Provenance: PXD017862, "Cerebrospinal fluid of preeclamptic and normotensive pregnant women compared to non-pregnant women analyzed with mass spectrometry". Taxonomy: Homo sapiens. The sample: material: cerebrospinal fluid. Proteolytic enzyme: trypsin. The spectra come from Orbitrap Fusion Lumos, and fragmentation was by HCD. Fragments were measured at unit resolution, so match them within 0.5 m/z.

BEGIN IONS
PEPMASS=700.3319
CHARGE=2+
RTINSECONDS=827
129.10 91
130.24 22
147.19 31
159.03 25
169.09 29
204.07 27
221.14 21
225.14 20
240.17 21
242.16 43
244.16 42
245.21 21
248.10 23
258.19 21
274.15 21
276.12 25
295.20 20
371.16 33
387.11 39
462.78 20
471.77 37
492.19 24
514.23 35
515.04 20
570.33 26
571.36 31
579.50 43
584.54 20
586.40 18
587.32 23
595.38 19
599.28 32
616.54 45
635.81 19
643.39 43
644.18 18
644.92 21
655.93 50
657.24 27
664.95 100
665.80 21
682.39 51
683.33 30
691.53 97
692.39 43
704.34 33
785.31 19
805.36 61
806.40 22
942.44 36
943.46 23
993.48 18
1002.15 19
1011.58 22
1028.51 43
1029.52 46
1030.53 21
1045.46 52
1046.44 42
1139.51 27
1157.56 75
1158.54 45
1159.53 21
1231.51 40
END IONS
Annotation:
274.15,y(2)
704.34,y(6)
805.36,y(7)
942.44,y(8)
471.77,y(8)^2
1045.46,y(9)
1231.51,y(10)
616.54,y(10)^2
664.95,y(11)^2
169.09,b(2)
691.53,parent-H2O^2
159.03,immonium W
806.40,y(7) isotope
943.46,y(8) isotope
1046.44,y(9) isotope
Possible peptides: {"APWCHTTNSQVR": "confident, 99%"}
Modified residues: none
Elemental formula: C59H90N20O18S
Calculated monoisotopic mass: 1398.6463 Da
Matched intensity: 31%
Bond coverage: 7 of 11
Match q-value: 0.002
Source protein: Plasminogen (PLG, P00747)
Position in protein: 332-343
Stretches of unproven order: T7-Q10, V11-R12